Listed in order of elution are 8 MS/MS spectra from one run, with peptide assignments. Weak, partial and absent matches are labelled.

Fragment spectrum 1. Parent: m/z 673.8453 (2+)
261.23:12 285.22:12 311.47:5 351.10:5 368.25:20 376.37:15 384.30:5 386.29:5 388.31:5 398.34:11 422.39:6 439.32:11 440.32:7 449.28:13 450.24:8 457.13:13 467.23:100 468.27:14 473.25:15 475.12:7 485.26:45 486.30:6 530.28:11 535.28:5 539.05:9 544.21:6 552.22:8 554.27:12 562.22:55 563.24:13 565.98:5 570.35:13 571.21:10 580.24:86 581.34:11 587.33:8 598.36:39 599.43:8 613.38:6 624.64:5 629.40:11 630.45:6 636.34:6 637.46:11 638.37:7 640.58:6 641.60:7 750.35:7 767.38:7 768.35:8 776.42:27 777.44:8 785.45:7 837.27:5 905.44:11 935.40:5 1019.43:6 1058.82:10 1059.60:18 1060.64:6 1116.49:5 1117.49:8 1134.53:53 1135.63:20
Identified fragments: 376.37 = y3 | 475.12 = y4 | 562.22 = y5 | 776.42 = y7 | 905.44 = y8 | 1019.43 = y9 | 1134.53 = y10 | 785.45 = b7 | 544.21 = y5-H2O | 1116.49 = y10-H2O | 1117.49 = y10-NH3 | 554.27 = b5-NH3 | 767.38 = b7-H2O | 768.35 = b7-NH3 | 563.24 = y5 13C | 777.44 = y7 13C | 1135.63 = y10 13C
Sequence: IVDNETISVD[+57.0215]GK
Reliability: likely, 70%

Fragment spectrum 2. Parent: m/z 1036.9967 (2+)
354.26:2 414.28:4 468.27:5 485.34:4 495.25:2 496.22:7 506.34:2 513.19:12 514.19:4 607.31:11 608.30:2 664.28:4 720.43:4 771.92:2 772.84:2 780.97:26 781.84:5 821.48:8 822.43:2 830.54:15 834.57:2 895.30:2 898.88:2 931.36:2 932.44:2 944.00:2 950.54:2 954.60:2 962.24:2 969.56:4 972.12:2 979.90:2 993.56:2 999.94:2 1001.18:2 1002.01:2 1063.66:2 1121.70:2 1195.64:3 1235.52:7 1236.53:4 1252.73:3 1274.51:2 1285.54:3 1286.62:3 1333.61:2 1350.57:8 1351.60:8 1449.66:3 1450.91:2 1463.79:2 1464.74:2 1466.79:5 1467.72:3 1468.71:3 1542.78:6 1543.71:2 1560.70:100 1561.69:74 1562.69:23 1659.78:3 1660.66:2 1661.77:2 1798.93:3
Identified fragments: 506.34 = y4 | 607.31 = y5 | 720.43 = y6 | 821.48 = y7 | 1063.66 = y9 | 1350.57 = y11 | 1560.70 = y13 | 780.97 = y13 2+ | 1659.78 = y14 | 830.54 = y14 2+ | 414.28 = b4 | 513.19 = b5 | 1252.73 = b11 | 1466.79 = b13 | 1542.78 = y13-H2O | 771.92 = y13-H2O 2+ | 496.22 = b5-NH3 | 1235.52 = b11-NH3 | 1449.66 = b13-NH3 | 485.34 = a5 | 514.19 = b5 13C | 608.30 = y5 13C | 822.43 = y7 13C | 1236.53 = b11-NH3 13C | 1351.60 = y11 13C | 1467.72 = b13 13C | 1561.69 = y13 13C | 1660.66 = y14 13C
Sequence: ADLNVPLD[+57.0215]DNQTITDDTR
Reliability: possible, 50%
Not ruled out: ADLNVPLDD[+57.0215]NQTITDDTR [unlikely, 25%]
The fragments leave the site open.

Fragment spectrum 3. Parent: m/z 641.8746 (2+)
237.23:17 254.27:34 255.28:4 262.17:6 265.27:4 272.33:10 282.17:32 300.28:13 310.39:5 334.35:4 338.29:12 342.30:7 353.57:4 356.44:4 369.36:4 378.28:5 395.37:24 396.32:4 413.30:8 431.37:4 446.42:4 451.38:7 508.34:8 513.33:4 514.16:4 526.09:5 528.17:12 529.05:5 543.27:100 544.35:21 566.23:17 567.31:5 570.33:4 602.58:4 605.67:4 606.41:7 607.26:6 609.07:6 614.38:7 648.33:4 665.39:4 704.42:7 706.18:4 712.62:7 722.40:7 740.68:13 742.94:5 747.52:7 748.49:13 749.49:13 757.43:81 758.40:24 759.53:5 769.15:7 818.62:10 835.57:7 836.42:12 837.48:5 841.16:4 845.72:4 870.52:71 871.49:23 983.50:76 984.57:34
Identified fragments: 262.17 = y2 | 446.42 = y4 | 543.27 = y5 | 757.43 = y7 | 870.52 = y8 | 983.50 = y9 | 300.28 = b2 | 413.30 = b3 | 282.17 = b2-H2O | 395.37 = b3-H2O | 508.34 = b4-H2O | 722.40 = b6-H2O | 272.33 = y5 2+ or a2 | 396.32 = b3-H2O 13C | 544.35 = y5 13C | 758.40 = y7 13C | 871.49 = y8 13C | 984.57 = y9 13C
Sequence: E[+57.0215]IIIDVPLASR
Reliability: likely, 70%

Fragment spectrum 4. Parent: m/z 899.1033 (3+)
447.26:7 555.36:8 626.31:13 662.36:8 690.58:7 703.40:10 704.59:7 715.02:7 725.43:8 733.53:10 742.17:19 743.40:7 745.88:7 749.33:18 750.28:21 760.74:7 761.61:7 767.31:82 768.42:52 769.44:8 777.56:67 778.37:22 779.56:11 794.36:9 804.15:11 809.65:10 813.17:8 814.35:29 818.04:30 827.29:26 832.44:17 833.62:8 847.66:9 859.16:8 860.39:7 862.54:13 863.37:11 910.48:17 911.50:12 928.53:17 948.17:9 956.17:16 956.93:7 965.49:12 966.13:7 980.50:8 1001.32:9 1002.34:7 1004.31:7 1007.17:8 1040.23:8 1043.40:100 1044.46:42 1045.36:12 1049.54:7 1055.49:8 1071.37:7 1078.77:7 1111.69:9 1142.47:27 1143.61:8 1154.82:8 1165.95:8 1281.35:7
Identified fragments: 767.31 = y7 | 1043.40 = y9 | 1142.47 = y10 | 715.02 = y13 2+ | 928.53 = b8 | 777.56 = b14 2+ | 749.33 = y7-H2O | 750.28 = y7-NH3 | 910.48 = b8-H2O | 818.04 = b15-H2O 2+ | 956.17 = b17-H2O 2+ | 742.17 = b13 2+ or b6 | 768.42 = y7 13C | 911.50 = b8-H2O 13C | 1044.46 = y9 13C | 1143.61 = y10 13C
Sequence: AYHEQLSVPEITNAVFEPASM[+31.9898]MAK
Reliability: unlikely, 20%
Not ruled out: AYHEQLSVPEITNAVFEPASMM[+31.9898]AK [unlikely, 20%]
The fragments leave the site open.

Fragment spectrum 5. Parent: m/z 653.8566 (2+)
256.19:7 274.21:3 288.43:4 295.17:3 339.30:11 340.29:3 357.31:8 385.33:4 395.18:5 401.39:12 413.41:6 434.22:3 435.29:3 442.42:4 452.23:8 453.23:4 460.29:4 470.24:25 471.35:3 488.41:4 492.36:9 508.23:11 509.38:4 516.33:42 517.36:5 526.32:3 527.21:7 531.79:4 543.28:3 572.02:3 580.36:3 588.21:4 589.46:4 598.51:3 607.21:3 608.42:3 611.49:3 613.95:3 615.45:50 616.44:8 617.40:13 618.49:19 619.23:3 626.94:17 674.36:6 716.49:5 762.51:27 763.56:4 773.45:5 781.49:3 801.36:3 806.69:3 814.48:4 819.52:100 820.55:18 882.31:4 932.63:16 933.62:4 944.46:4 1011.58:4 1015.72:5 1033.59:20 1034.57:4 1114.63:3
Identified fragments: 401.39 = y3 | 516.33 = y4 | 615.45 = y5 | 762.51 = y6 | 819.52 = y7 | 932.63 = y8 | 1033.59 = y9 | 274.21 = b2 | 488.41 = b4 | 1015.72 = y9-H2O | 256.19 = b2-H2O | 357.31 = b3-H2O | 470.24 = b4-H2O | 527.21 = b5-H2O | 674.36 = b6-H2O | 773.45 = b7-H2O | 1114.63 = b10-H2O | 460.29 = a4 | 471.35 = b4-H2O 13C | 616.44 = y5 13C | 763.56 = y6 13C | 820.55 = y7 13C | 933.62 = y8 13C | 1034.57 = y9 13C
Sequence: E[+57.0215]STLGFVDLLR
Reliability: possible, 50%
Not ruled out: [+57.0215]-ESTLGFVDLLR [unlikely, 20%]
The fragments leave the site open.

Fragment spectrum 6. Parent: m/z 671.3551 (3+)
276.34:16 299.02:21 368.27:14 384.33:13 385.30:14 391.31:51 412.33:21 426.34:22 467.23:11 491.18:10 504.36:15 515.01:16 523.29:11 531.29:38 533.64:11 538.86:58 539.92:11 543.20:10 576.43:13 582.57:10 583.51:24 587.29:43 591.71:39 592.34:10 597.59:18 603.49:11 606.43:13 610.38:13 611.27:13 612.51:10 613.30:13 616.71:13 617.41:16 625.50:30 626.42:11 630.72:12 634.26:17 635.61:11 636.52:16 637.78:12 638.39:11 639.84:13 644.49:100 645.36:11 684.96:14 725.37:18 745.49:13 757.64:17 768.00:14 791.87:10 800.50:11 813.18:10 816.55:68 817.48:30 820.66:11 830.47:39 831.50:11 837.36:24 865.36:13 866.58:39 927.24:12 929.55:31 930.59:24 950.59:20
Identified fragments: 276.34 = y2 | 391.31 = y3 | 587.29 = y5 | 757.64 = y7 | 591.71 = y11 2+ | 531.29 = b4 | 830.47 = b7 | 644.49 = y6 or b5 | 684.96 = y13 2+ or b12 2+ | 831.50 = b7 13C
Sequence: [+57.0215]-IFNVLGEPVDNLGPVDTR
Reliability: unlikely, 35%

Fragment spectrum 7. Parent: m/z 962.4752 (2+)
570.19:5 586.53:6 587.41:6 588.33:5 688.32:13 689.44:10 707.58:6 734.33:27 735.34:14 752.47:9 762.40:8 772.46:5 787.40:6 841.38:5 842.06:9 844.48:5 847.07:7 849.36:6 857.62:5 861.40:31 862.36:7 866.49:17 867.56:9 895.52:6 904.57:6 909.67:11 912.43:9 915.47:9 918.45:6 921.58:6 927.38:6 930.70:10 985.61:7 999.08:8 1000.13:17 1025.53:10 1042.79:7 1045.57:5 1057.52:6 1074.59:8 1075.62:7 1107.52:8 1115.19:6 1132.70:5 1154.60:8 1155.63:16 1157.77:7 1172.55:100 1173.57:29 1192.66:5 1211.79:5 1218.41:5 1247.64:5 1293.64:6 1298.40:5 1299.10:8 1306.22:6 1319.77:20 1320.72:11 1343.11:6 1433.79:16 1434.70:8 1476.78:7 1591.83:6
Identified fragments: 689.44 = y6 | 861.40 = y7 | 1172.55 = y10 | 1319.77 = y11 | 1433.79 = y12 | 752.47 = b6 | 849.36 = b7 | 1476.78 = b12 | 1591.83 = b13 | 844.48 = y7-NH3 | 1057.52 = y9-H2O | 1154.60 = y10-H2O | 1155.63 = y10-NH3 | 734.33 = b6-H2O | 1045.57 = b9-H2O | 862.36 = y7 13C | 1173.57 = y10 13C | 1320.72 = y11 13C | 1434.70 = y12 13C
Sequence: EITFNFPTID[+57.0215]KLDGQE
Reliability: likely, 70%

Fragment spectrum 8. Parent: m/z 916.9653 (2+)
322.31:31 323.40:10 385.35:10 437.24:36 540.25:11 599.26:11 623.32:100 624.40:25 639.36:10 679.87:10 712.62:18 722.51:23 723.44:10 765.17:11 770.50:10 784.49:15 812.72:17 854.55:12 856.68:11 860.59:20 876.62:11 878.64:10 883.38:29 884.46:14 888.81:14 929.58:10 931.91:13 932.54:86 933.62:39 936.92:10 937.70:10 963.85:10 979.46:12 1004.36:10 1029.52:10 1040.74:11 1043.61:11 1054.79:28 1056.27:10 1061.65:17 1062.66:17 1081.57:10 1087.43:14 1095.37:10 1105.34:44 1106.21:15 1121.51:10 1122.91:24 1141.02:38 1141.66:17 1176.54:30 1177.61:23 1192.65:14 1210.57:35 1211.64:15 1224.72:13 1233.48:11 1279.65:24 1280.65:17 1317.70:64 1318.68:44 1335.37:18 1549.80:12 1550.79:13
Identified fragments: 322.31 = y2 | 437.24 = y3 | 623.32 = y5 | 722.51 = y6 | 932.54 = y8 | 1549.80 = y13 | 888.81 = y15 2+ | 1210.57 = b11 | 883.38 = b8-H2O | 1192.65 = b11-H2O | 1279.65 = b12-H2O | 624.40 = y5 13C | 723.44 = y6 13C | 884.46 = b8-H2O 13C | 933.62 = y8 13C | 1211.64 = b11 13C | 1280.65 = b12-H2O 13C | 1550.79 = y13 13C
Sequence: GILDVC[+57.0215]D[+57.0215]APLVSVDFR
Reliability: likely, 65%

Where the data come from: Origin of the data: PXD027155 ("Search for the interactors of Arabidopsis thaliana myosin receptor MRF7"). Derived from Arabidopsis thaliana. Experimental condition: strain: Col-0; material: whole seedlings; genotype: wild type; treatment: GFP-Trap pull-down; time: 2 weeks; medium: half-strength MS agar; extract: GFP-Trap co-immunoprecipitate, in-gel trypsin digest. Protease for the digest: trypsin. Fragmentation was carried out by CID, with LTQ Orbitrap Velos as the instrument. The fragment scans are low resolution (about ±0.5 m/z).